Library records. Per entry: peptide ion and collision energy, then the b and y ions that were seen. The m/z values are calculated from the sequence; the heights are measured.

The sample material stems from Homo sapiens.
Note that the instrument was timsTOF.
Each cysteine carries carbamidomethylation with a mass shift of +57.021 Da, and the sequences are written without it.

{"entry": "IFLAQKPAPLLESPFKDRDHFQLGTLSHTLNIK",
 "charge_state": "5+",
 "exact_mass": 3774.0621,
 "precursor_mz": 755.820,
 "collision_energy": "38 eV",
 "mass_to_charge": [261.160,374.244,487.324,573.340,588.372,661.398,701.434,725.430,812.462,869.524,925.547,948.535,998.024,1079.661,1152.629],
 "intensity": [673,1000,92,714,531,735,561,673,306,684,428,500,704,265,541],
 "assignment": ["b_2","b_3","y_4","b_5","y_5","b_12²⁺","b_6","y_6","y_7","b_8","y_8","b_17²⁺","y_17²⁺","b_10","b_20²⁺"]}

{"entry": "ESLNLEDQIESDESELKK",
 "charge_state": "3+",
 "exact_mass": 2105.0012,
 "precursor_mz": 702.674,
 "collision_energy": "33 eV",
 "mass_to_charge": [388.292,444.209,468.238,532.759,557.293,589.301,604.366,710.844,733.409,775.365,831.907,848.436,888.929,929.421,935.468,945.471,988.987,1064.511,1171.548,1177.595,1420.680,1549.723],
 "intensity": [353,480,553,567,300,427,646,280,313,427,667,1000,753,387,280,340,500,420,193,507,173,347],
 "assignment": ["y_3","b_4","y_8²⁺","y_9²⁺","b_5","y_10²⁺","y_5","y_12²⁺","y_6","y_13²⁺","y_14²⁺","y_7","y_15²⁺","b_8","y_8","y_16²⁺","y_17²⁺","y_9","b_10","y_10","y_12","y_13"]}

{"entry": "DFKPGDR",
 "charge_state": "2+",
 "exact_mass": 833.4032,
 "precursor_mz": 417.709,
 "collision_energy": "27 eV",
 "mass_to_charge": [347.167,391.198,444.220,488.250,545.272,572.315],
 "intensity": [572,464,1000,645,391,558],
 "assignment": ["y_3","b_3","y_4","b_4","b_5","y_5"]}

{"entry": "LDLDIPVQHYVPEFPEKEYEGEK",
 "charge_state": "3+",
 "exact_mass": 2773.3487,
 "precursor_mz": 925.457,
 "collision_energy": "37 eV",
 "mass_to_charge": [457.229,462.219,570.313,625.283,667.366,695.872,741.343,872.409,1103.029,1159.571],
 "intensity": [587,508,619,230,1000,571,643,619,278,159],
 "assignment": ["b_4","y_4","b_5","y_5","b_6","b_12²⁺","y_12²⁺","y_14²⁺","y_18²⁺","y_19²⁺"]}

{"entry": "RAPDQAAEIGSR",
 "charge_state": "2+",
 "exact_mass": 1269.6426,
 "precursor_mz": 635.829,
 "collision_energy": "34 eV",
 "mass_to_charge": [228.146,319.172,432.257,440.225,568.284,632.336,639.321,703.373,710.358,831.432,839.401,946.459,952.485,1009.506,1043.512,1096.538,1114.549],
 "intensity": [701,367,163,1000,592,524,150,286,184,810,456,381,510,449,279,279,238],
 "assignment": ["b_2","y_3","y_4","b_4","b_5","y_6","b_6","y_7","b_7","y_8","b_8","y_9","b_9","b_10","y_10","b_11","y_11"]}